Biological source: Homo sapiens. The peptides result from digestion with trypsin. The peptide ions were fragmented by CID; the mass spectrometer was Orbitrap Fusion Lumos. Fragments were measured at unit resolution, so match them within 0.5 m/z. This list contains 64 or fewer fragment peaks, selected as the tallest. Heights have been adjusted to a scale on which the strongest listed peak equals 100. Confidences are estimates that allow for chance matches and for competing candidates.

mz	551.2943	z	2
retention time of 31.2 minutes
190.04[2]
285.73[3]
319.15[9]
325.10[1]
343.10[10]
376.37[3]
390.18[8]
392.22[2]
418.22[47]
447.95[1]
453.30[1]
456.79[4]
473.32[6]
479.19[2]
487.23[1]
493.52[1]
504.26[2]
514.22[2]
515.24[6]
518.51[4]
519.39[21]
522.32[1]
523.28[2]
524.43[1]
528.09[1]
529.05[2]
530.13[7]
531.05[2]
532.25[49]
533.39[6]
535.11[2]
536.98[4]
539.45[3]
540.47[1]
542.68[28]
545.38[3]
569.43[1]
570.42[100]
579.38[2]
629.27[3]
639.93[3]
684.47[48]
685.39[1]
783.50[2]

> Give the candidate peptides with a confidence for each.
[Acetyl]-M[Oxidation]EVNPPK[TMT6plex]
Posterior probability: 0.99

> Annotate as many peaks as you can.
b(1) 190.04, b(2) 319.15, y(4) 2+ 343.10, y(1) 376.37, a(3) 390.18, b(3) 418.22, y(6) 2+ 456.79, y(2) 473.32, a(4) 504.26, b(4)-H2O 514.22, b(4)-NH3 515.24, b(4) 532.25, b(4) 13C 533.39, y(3) 570.42, b(5) 629.27, y(4) 684.47, y(4) 13C 685.39

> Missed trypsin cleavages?
Zero missed sites.